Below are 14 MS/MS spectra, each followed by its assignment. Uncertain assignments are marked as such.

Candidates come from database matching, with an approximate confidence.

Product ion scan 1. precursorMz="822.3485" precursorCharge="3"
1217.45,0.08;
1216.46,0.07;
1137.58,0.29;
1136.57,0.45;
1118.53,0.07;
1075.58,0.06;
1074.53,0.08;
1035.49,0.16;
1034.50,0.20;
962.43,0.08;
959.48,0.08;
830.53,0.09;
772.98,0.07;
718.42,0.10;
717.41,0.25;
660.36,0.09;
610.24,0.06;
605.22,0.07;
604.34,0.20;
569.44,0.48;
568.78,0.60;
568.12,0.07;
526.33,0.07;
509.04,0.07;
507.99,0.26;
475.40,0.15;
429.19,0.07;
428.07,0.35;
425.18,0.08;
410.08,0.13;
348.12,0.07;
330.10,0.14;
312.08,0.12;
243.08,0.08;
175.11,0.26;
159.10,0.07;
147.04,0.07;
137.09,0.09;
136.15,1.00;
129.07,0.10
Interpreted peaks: y1 +R 175.11, y3 +YH 475.40, y4 +E 604.34, y5 +L 717.41, y6 +L 830.53, y7 +E 959.48, y8 +D 1074.53, b2 +KN 243.08, b3 +S 330.10, b4-H2O 425.18, b5-H3PO4 526.33, y2 or b3-H2O 312.08, imm(Y) 136.15, y4 isotope 605.22, y5 isotope 718.42, y8 isotope 1075.58
Peptide call: KNSIT[Phospho]EIS[Phospho]DNEDELLEYHR (confidence 70%) / KNS[Phospho]ITEIS[Phospho]DNEDELLEYHR (confidence 20%)
The peaks do not settle the modification site.

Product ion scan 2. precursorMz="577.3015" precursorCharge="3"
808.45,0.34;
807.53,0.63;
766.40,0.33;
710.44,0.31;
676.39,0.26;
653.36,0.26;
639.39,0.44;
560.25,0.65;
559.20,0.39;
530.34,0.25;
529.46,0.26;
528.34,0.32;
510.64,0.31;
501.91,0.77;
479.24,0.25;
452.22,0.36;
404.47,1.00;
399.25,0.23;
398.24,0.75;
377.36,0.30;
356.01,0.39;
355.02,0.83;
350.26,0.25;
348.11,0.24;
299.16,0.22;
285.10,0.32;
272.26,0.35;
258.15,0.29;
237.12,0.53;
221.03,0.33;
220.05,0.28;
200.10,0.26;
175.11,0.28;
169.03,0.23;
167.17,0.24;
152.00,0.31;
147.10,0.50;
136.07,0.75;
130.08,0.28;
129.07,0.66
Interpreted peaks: y1 +K 147.10, y4 +PGP 398.24, y4++ 200.10, y6 +LK 639.39, y7 +A 710.44, y8 +P 807.53, y8++ 404.47, b10++ 510.64, y1-H2O 129.07, b3-H2O 348.11, y4 isotope 399.25, y8 isotope 808.45
Peptide call: TS[Phospho]PSKPSSAPALKPGPK (confidence 75%) / T[Phospho]SPSKPSSAPALKPGPK (confidence 10%) / TSPS[Phospho]KPSSAPALKPGPK (confidence 10%)
The peaks do not settle the modification site.

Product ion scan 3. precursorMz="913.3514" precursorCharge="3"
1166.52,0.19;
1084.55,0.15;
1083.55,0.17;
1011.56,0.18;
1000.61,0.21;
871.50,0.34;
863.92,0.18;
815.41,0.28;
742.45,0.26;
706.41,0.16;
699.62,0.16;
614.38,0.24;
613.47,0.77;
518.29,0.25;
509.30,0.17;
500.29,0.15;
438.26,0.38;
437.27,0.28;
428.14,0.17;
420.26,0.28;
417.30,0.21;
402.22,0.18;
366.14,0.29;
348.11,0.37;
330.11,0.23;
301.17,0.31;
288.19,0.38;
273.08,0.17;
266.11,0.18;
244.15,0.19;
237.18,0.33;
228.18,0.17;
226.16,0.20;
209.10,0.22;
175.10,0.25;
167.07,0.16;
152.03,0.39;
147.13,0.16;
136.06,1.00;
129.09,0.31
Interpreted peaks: -
Peptide call: unknown

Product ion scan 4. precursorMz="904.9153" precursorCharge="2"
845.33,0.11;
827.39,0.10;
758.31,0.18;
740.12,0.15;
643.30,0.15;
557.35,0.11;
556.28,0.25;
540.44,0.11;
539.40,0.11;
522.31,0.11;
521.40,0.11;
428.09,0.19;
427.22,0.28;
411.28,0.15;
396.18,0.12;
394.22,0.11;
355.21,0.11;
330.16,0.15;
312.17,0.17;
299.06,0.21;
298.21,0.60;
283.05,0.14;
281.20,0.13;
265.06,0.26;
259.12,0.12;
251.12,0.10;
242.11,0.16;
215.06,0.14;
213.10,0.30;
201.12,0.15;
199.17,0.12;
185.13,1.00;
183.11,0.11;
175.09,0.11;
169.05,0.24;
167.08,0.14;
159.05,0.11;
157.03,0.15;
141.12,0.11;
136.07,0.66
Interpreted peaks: -
Peptide call: unassigned

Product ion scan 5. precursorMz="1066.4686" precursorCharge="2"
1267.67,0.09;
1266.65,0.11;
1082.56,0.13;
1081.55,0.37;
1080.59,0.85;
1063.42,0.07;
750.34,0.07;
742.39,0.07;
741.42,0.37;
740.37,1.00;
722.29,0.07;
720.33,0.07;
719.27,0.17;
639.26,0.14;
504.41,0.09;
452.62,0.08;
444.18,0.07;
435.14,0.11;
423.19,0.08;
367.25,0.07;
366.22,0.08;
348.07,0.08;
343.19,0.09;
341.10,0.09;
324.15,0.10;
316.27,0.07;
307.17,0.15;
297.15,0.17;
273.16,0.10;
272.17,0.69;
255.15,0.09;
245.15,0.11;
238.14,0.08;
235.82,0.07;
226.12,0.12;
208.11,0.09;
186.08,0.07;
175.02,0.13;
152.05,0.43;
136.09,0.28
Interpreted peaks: -
Peptide call: no peptide assigned

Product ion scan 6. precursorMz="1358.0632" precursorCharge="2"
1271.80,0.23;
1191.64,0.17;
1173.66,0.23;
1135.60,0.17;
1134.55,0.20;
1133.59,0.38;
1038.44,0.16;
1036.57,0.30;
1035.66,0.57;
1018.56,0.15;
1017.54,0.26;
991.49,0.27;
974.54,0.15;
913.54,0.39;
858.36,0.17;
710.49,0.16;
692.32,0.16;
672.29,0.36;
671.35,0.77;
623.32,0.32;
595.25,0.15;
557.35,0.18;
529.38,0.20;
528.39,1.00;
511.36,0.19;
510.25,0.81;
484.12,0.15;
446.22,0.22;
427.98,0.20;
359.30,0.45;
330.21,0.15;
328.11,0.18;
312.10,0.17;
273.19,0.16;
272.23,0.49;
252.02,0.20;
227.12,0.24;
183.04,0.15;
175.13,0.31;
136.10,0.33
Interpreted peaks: -
Peptide call: unidentified

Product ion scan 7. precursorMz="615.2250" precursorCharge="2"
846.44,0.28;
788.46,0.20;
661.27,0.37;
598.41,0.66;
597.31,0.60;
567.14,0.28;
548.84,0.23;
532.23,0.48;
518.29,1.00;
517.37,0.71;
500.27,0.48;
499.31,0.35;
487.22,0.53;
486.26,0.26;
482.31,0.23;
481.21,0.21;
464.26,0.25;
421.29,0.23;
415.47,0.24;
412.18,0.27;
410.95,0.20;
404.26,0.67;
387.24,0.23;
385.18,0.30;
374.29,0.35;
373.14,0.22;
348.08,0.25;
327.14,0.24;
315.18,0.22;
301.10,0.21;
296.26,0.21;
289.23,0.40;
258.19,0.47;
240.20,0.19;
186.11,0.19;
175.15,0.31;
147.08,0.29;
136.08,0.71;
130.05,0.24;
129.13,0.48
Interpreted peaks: y1 +R 175.15, y3 +GG 289.23, y4 +D 404.26, y5 +Q 532.23, y6 +E 661.27, y8 +GQ 846.44, y4-NH3 387.24
Peptide call: S[Phospho]SEGQEQDGGR (confidence 50%) / SS[Phospho]EGQEQDGGR (confidence 50%)
The peaks do not settle the modification site.

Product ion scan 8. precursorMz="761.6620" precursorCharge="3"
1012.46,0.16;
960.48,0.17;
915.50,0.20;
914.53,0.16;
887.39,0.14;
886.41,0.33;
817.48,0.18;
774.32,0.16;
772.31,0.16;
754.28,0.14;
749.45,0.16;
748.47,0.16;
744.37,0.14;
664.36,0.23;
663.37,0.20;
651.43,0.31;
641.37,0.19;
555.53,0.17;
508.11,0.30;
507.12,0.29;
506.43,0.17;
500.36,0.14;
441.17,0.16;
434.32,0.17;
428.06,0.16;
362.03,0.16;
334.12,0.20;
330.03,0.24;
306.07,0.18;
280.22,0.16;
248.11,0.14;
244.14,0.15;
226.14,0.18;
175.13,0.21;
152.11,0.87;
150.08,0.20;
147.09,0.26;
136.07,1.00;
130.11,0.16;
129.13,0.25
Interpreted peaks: -
Peptide call: no reliable match

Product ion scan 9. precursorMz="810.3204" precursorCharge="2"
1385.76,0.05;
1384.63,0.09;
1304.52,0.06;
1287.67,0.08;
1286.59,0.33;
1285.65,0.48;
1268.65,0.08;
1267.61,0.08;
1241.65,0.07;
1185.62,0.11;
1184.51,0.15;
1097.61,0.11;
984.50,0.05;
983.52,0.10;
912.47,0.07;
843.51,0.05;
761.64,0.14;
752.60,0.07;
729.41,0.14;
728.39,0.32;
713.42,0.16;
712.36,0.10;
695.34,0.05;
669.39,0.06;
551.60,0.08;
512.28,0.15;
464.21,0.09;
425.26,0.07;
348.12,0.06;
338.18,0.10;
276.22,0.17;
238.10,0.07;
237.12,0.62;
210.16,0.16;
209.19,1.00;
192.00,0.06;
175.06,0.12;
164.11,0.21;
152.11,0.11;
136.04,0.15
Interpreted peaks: y1 +R 175.06, y4 +SSY 512.28, y6 +SE 728.39, y7 +D 843.51, b2 +HV 237.12, y8-H3PO4 912.47, y9-H3PO4 983.52, y12-H3PO4 1285.65, y13-H3PO4 1384.63, a2 209.19, y2 or b3 338.18, y10-H3PO4 or b11-H3PO4 1097.61, y11-H3PO4 or b12-H3PO4 1184.51, precursor-H3PO4++ 761.64, imm(Y) 136.04, y6 isotope 729.41, y9-H3PO4 isotope 984.50, y12-H3PO4 isotope 1286.59, y13-H3PO4 isotope 1385.76
Peptide call: HVTSNAS[Phospho]DSESSYR (confidence 80%) / HVTS[Phospho]NASDSESSYR (confidence 15%)
The peaks do not settle the modification site.

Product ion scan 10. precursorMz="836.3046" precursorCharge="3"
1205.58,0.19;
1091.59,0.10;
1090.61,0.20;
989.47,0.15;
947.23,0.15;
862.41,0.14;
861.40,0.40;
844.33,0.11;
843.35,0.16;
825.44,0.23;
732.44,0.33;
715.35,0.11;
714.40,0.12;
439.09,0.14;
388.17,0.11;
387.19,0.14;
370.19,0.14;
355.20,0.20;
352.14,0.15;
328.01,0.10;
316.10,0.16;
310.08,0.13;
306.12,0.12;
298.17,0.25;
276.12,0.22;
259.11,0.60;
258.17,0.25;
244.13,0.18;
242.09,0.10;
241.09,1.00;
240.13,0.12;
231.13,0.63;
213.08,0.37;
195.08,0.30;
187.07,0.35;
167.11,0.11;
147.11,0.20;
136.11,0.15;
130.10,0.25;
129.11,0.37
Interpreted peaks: -
Peptide call: unknown

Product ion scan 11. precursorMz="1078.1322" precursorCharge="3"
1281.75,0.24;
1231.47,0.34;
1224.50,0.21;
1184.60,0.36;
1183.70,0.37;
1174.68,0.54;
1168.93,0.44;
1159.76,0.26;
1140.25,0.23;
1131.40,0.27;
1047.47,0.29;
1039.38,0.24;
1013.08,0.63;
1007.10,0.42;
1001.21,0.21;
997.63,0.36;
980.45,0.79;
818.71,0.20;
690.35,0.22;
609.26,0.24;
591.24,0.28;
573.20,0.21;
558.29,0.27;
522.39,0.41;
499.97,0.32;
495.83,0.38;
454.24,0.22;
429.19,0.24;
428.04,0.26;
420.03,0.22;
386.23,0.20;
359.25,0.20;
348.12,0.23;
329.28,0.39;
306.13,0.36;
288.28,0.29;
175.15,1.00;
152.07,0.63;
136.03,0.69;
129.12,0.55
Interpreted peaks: -
Peptide call: unknown

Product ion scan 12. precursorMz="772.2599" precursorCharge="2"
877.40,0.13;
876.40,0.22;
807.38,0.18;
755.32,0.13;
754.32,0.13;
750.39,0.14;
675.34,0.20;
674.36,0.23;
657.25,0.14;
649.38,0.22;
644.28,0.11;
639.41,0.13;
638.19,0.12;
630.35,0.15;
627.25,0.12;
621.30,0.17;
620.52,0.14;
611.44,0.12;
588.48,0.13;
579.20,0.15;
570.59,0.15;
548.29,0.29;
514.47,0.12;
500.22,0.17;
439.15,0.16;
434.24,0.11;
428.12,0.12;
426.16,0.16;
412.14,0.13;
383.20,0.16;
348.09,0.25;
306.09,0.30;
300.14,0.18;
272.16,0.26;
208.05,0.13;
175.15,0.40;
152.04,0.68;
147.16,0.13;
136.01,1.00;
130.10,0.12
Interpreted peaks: y1 +R 175.15, y2 +M 306.09, y3 +Q 434.24, y4 +N 548.29, y5 +T 649.38, y6 +T 750.39, y7 +G 807.38, y8-H3PO4 876.40, y8-H3PO4 isotope 877.40
Peptide call: AT[Phospho]SDDS[Phospho]GTTNQMR (confidence 50%) / ATS[Phospho]DDS[Phospho]GTTNQMR (confidence 40%) / AT[Phospho]S[Phospho]DDSGTTNQMR (confidence 5%)
The peaks do not settle the modification site.

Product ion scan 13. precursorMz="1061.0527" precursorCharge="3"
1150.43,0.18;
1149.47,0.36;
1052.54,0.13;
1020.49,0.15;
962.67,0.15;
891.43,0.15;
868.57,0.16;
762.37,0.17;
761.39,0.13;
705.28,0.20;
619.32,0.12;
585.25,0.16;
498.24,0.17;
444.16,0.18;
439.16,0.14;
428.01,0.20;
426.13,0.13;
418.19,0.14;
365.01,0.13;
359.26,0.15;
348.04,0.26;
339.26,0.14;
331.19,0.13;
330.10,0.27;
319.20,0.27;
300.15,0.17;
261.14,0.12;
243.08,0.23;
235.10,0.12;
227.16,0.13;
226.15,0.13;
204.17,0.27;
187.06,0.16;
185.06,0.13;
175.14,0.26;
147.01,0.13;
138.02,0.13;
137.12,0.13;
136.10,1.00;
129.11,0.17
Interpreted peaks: -
Peptide call: no reliable match

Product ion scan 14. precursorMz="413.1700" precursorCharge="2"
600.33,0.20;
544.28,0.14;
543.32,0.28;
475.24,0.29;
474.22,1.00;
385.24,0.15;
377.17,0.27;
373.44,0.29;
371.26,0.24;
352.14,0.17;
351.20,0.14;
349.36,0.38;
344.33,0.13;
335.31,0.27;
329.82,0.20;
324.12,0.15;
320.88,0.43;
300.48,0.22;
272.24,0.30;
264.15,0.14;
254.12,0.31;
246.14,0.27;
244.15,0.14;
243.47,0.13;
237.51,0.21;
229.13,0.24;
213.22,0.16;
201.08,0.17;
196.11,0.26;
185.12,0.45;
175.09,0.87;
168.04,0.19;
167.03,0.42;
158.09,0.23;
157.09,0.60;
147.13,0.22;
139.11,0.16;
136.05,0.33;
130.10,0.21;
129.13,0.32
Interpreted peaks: y1 +R 175.09, y2 +P 272.24, y5 +SSP 543.32, y1-H2O 157.09, b2-H2O 264.15, a2 254.12, y3-H2O or b3-H2O 351.20, b3-NH3 or y3-NH3 352.14, y5 isotope 544.28
Peptide call: S[Phospho]NSSPPR isolated at M+1 (confidence 60%)

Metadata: The sample was obtained from Mus musculus. Mass spectrometer used: Orbitrap Fusion Lumos. Expect fragment mass errors of up to 0.5 m/z.